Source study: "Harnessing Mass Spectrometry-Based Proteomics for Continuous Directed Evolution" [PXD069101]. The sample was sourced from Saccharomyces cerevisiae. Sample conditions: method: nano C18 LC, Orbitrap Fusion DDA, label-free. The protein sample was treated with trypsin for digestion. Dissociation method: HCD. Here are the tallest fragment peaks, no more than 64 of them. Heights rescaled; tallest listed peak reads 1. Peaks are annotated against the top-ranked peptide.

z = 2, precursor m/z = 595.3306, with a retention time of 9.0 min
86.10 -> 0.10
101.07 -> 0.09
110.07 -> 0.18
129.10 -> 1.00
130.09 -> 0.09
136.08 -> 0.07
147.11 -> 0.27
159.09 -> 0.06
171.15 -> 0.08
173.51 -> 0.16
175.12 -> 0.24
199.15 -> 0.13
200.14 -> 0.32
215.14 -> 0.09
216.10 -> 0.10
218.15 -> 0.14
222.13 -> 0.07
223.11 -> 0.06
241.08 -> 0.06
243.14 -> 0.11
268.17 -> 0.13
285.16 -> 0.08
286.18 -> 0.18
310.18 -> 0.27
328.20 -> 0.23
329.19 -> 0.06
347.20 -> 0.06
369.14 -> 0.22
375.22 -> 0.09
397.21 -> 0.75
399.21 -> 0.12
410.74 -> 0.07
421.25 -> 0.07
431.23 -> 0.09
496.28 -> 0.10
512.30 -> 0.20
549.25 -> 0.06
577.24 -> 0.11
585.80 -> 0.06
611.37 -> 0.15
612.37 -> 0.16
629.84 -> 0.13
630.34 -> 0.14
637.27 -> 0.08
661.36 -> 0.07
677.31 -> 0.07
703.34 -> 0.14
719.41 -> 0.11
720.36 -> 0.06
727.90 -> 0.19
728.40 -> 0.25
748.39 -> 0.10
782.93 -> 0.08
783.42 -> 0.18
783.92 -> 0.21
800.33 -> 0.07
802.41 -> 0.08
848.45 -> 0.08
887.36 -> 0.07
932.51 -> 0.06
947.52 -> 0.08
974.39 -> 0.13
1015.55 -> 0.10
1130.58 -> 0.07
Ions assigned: none
Best candidate: not identified